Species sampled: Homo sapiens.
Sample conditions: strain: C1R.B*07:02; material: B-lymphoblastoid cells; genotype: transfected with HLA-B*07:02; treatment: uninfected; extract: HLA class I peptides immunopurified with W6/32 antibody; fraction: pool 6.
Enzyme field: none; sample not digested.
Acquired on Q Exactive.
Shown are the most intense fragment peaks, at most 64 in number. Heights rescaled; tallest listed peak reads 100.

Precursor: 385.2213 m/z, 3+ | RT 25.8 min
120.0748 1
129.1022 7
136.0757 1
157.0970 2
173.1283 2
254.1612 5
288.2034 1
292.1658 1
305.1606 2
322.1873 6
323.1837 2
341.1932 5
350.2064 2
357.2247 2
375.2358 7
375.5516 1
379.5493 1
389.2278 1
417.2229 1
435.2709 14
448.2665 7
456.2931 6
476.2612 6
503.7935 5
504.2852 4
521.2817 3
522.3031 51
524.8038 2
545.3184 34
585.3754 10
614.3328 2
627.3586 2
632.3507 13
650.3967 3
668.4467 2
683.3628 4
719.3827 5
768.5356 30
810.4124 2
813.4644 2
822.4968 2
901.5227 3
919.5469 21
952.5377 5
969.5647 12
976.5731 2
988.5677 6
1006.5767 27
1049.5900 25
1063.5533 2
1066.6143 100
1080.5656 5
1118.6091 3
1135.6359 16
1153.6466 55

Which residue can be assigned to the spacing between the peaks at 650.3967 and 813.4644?
The interval measures 163.0677 and matches tyrosine (Y), residue mass 163.0633.

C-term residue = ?
F, that is, phenylalanine.

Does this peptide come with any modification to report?
No, none to report.

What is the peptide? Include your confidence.
SPRYKSLRF
Chance of being right: 0.99

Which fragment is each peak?
136.0757 is imm Y, 157.0970 is a2, 254.1612 is int(PR), 292.1658 is int(YK), 305.1606 is y2-NH3, 322.1873 is y2, 323.1837 is b3-H2O, 341.1932 is b3, 357.2247 is int(SLR), 379.5493 is precursor-NH3^3, 417.2229 is int(PRY), 435.2709 is y3, 448.2665 is int(RYK), 522.3031 is y4, 524.8038 is y8-H2O^2, 545.3184 is int(PRYK), 632.3507 is b5, 650.3967 is y5, 719.3827 is b6, 813.4644 is y6, 952.5377 is y7-NH3, 969.5647 is y7, 988.5677 is b8, 1049.5900 is y8-NH3, 1066.6143 is y8, 1153.6466 is precursor

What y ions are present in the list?
y2, y3, y4, y5, y6, y7 and y8.